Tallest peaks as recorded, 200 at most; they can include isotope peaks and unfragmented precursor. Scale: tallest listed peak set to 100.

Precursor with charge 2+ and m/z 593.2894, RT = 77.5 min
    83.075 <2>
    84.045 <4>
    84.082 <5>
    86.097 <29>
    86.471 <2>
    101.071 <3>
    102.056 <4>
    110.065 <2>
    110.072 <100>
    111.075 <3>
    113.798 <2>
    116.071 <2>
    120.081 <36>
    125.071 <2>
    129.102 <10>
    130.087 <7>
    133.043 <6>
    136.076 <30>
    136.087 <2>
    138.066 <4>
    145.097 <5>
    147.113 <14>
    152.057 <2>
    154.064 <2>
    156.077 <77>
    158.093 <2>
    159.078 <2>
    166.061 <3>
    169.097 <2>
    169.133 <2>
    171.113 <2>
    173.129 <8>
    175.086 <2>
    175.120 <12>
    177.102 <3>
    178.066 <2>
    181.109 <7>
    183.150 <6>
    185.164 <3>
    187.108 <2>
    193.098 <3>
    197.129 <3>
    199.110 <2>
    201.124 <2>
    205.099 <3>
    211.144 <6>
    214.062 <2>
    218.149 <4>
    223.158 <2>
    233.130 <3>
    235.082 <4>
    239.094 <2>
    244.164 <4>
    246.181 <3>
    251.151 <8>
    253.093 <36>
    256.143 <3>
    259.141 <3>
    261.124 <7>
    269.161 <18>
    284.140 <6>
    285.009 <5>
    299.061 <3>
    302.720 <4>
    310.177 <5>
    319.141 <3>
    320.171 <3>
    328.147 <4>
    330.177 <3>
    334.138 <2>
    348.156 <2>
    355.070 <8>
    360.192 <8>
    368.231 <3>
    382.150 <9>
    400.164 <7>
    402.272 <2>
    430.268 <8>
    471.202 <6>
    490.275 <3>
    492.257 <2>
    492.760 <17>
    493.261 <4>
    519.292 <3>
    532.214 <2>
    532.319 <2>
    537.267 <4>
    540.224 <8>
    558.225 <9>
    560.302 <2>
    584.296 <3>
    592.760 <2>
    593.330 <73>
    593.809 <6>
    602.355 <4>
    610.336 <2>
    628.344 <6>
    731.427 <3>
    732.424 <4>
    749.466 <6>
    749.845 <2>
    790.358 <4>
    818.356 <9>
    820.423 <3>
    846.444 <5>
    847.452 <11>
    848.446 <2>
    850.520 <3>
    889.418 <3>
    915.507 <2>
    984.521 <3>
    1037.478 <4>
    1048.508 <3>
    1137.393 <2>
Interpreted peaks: immonium H 110.072; y(1) 156.077; b(2) 253.093; immonium F 120.081; immonium Y 136.076; immonium L/I 86.097; y(2) 269.161; b(7) 818.356; b(3)-H2O 382.150; b(5) 558.225; internal PYV 360.192; b(5)-H2O 540.224; y(2)-H2O 251.151; internal PY 261.124; b(3) 400.164; y(5) 628.344; b(4) 471.202; b(6)++ 328.147; y(1)-H2O 138.066; a(7) 790.358; b(2)-H2O 235.082; b(6)-H2O++ 319.141; y(3) 368.231; immonium H iso1 111.075; y(9) 1048.508; internal PY-CO 233.130; internal SPY 348.156; internal AS 159.078; internal DFA 334.138
Peptide call: HDFASPYVLH
Estimated probability: 99%
Next best: none in contention
Modifications: none
Formula: C56H76N14O15
Mass error: +2.4 ppm
Cleavages seen: 9 of 9
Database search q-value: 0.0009
Protein match: MICOS complex subunit Mic10 (F54A3.5, Q9N4K0)
Protein's organism: Caenorhabditis elegans
Observed mass: 1184.564 Da
Order not shown by the fragments: none

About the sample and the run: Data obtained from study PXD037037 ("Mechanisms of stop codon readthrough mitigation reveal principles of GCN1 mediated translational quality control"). Species in the dataset: Caenorhabditis elegans and Homo sapiens. Proteins were subjected to digestion with trypsin. Recorded with HCD fragmentation (instrument: Q Exactive HF).